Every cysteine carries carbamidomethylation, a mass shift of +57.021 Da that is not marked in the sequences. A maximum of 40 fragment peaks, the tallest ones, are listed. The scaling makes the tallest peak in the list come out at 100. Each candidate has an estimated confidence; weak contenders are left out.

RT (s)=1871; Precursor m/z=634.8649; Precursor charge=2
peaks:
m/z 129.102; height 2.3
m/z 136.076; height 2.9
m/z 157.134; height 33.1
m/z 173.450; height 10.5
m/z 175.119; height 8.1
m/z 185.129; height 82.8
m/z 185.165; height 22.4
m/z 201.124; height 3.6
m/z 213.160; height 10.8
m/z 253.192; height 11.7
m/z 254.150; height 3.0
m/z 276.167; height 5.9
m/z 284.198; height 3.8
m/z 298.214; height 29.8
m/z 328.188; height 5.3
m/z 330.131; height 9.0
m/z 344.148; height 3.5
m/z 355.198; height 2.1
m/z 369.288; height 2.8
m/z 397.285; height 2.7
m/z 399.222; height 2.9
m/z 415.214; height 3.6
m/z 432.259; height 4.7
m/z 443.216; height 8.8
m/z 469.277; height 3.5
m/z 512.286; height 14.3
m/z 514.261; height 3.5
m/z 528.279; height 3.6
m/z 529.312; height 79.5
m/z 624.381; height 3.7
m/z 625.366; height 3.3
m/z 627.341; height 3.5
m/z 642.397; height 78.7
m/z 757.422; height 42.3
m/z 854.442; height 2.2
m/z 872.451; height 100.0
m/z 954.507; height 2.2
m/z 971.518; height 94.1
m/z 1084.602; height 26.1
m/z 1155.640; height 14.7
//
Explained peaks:
- 175.119: y(1) +R
- 276.167: y(2) +T
- 432.259: y(4) +GV
- 529.312: y(5) +P
- 642.397: y(6) +L
- 757.422: y(7) +D
- 872.451: y(8) +D
- 971.518: y(9) +V
- 1084.602: y(10) +I
- 1155.640: y(11) +A
- 185.129: b(2) +IA
- 298.214: b(3) +I
- 397.285: b(4) +V
- 627.341: b(6) +DD
- 512.286: y(5)-NH3
- 624.381: y(6)-H2O
- 625.366: y(6)-NH3
- 854.442: y(8)-H2O
- 157.134: a(2)
- 369.288: a(4)
- 185.165: IV-CO internal
- 201.124: VT internal
- 213.160: IV internal
- 254.150: PGV internal
- 284.198: AIV internal
- 328.188: IVD internal
- 330.131: VDD internal
- 344.148: DDL internal
- 355.198: PGVT internal
- 399.222: AIVD internal
- 443.216: IVDD internal
Assignment: IAIVDDLPGVTR [very strong, 99%]
Theoretical neutral mass: 1267.7136 Da
Backbone bonds with an ion: 10 of 11
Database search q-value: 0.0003
From protein: GTPase Der (der, Q8RGV7)
Taxon: Fusobacterium nucleatum
Neutral mass: 1267.715 Da
Residues whose order the peaks leave open: G9-V10

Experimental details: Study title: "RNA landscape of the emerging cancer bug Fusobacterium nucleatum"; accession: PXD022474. Material from Fusobacterium nucleatum subsp. nucleatum ATCC 23726 was analysed. The peptides result from digestion with trypsin. MS2 spectra: HCD, acquired on Orbitrap Fusion.